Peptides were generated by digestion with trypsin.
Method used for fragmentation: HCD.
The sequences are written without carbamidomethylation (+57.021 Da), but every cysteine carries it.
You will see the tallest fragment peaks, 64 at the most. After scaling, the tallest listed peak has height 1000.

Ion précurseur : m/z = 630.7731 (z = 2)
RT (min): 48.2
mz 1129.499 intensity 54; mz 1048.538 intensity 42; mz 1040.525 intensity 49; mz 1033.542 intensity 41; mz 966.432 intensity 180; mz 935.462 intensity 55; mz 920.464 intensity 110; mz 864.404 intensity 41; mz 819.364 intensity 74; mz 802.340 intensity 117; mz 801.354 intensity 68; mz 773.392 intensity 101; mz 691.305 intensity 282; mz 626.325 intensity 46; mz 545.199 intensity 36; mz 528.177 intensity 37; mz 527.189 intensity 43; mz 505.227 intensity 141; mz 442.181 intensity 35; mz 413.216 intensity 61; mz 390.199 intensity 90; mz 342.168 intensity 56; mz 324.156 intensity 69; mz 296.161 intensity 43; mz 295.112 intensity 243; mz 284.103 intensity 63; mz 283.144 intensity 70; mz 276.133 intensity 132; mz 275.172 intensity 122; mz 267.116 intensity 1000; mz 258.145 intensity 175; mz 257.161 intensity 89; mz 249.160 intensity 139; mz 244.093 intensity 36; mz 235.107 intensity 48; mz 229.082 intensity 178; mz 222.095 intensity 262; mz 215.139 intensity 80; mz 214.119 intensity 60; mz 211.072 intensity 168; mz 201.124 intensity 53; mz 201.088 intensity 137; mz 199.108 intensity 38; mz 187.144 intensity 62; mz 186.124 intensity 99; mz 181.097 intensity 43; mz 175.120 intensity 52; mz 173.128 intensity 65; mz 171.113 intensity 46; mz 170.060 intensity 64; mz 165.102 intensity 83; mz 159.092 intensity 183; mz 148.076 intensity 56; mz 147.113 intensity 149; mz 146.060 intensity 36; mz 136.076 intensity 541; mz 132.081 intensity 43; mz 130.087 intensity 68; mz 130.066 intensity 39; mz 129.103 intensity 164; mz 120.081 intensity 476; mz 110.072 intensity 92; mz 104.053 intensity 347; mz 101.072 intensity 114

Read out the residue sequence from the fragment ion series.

The precursor at m/z 630.7731 with charge 2+ has a neutral mass of 1259.532 Da.

The y-ion series, read from the C-terminus, with a start of 19.018 (water plus a proton):
y1 147.113: +128.095 = K
y2 275.172: +128.059 = Q
y3 390.199: +115.027 = D
y4 505.227: +115.028 = D
y5 691.305: +186.078 = W
y6 819.364: +128.059 = Q
y7 966.432: +147.068 = F
y8 1129.499: +163.067 = Y
Last y ion to whole peptide (MH+): 131.04 = M

Reading from the N-terminal end, the b series starts at a proton (1.007):
b2 295.112: +294.105 = perhaps F + M(+15.99), or M + Y (order unknown)
b3 442.181: +147.069 = F

Answer: the peptide is MYFQWDDQK, with calculated mass 1259.528 Da.

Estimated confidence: firm
Matched peaks: 147.11 -> y1, 275.17 -> y2, 390.20 -> y3, 505.23 -> y4, 691.31 -> y5, 819.36 -> y6, 966.43 -> y7, 1129.50 -> y8, 295.11 -> b2, 442.18 -> b3, 129.10 -> y1-H2O, 130.09 -> y1-NH3, 257.16 -> y2-H2O, 258.15 -> y2-NH3, 801.35 -> y6-H2O, 802.34 -> y6-NH3, 267.12 -> a2, 244.09 -> DQ internal, 276.13 -> FQ internal, 545.20 -> QWDD internal, 101.07 -> imm Q, 104.05 -> imm M, 120.08 -> imm F, 136.08 -> imm Y, 159.09 -> imm W